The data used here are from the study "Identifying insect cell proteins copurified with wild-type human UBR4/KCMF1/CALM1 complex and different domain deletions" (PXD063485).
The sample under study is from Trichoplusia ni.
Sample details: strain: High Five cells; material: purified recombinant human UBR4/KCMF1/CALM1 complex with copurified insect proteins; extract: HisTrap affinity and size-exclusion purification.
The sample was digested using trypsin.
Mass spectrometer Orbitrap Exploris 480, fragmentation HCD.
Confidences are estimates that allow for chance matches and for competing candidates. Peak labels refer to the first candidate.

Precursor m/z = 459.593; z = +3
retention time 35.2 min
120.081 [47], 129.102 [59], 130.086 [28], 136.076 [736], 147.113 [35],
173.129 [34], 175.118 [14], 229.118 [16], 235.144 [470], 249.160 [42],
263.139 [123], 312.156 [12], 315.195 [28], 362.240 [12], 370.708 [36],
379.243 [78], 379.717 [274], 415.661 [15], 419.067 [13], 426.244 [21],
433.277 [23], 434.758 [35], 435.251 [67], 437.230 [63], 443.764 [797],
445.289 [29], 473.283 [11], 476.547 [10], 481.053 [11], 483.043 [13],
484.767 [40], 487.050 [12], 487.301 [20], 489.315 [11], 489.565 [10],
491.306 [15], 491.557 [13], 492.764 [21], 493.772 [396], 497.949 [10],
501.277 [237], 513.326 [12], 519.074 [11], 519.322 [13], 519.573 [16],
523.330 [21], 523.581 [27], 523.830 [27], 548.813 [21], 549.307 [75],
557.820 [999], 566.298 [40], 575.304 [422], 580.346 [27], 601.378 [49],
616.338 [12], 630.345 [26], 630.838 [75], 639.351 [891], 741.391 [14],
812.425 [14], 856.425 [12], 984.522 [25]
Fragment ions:
m/z 147.113: y1
m/z 445.289: y4
m/z 601.378: y6
m/z 379.243: y7²⁺
m/z 443.764: y8²⁺
m/z 501.277: y9²⁺
m/z 557.820: y10²⁺
m/z 639.351: y11²⁺
m/z 263.139: b2
m/z 129.102: y1-H2O
m/z 130.086: y1-NH3
m/z 434.758: y8-H2O²⁺
m/z 435.251: y8-NH3²⁺
m/z 984.522: y9-NH3
m/z 492.764: y9-NH3²⁺
m/z 548.813: y10-H2O²⁺
m/z 549.307: y10-NH3²⁺
m/z 630.345: y11-H2O²⁺
m/z 630.838: y11-NH3²⁺
m/z 235.144: a2
m/z 229.118: internal LD
m/z 136.076: immonium Y
Proposed sequence: VYLDERGVAARK (99%)
Mods: none
Elemental formula: C60H101N19O18
Calculated mass: 1375.7572 Da
Intensity explained: 72%
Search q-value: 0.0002
Species: Trichoplusia ni
Order taken from the database: G7-V8, A9-R11